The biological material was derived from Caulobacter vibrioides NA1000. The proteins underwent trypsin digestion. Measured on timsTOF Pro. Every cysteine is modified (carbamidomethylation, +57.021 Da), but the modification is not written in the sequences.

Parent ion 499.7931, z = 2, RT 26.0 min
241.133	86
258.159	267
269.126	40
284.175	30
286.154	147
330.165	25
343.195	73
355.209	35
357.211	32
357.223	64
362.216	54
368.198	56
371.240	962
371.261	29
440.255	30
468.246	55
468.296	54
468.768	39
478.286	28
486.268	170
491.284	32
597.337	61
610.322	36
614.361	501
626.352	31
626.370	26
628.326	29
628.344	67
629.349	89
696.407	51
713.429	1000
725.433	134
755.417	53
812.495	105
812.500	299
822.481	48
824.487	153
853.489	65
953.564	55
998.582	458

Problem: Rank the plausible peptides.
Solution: WVVKDPVR
P(correct): 99%
Lower-ranked matches: none found

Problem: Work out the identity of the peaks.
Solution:
y6	713.429
y3	371.240
y5	614.361
prec	998.582
y7	812.500
a2	258.159
y4	486.268
b2	286.154
int VKD	343.195
b5	628.344
y6++	357.223
y5-NH3	597.337
y6-NH3	696.407
prec-NH3++	491.284